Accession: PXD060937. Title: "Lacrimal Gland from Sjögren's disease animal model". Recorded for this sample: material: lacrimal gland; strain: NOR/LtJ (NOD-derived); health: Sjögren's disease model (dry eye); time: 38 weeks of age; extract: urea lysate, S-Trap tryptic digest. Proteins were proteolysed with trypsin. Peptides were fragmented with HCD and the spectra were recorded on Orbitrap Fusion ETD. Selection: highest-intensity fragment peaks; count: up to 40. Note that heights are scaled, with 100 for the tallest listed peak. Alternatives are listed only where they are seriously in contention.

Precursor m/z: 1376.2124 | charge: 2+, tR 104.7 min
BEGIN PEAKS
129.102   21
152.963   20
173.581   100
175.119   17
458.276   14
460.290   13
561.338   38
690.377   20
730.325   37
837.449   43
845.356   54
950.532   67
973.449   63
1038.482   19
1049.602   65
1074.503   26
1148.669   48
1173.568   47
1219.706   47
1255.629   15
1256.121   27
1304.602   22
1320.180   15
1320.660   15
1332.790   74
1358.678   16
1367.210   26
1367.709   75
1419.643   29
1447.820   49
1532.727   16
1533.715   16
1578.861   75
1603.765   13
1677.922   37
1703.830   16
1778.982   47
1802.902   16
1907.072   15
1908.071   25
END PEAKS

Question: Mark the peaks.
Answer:
ion	m/z
y1	175.119
y4	460.290
y5	561.338
y6	690.377
b6	730.325
y7	837.449
b7	845.356
y8	950.532
b8	973.449
y9	1049.602
b9	1074.503
y10	1148.669
b10	1173.568
y11	1219.706
y22++	1255.629
y22++ M+1	1256.121
b11	1304.602
y12	1332.790
precursor-H2O++	1367.210
precursor-NH3++	1367.709
b12	1419.643
y13	1447.820
b13	1532.727
y14	1578.861
b14	1603.765
y15	1677.922
y16	1778.982
y17	1907.072
y17 M+1	1908.071

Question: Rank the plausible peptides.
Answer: IKEDEDDKTVMDLAVVLFETATLR (very high)

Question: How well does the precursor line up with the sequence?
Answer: We calculate m/z 1376.2097, so the error is +2.0 ppm.

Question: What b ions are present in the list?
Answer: b6, b7, b8, b9, b10, b11, b12, b13 and b14.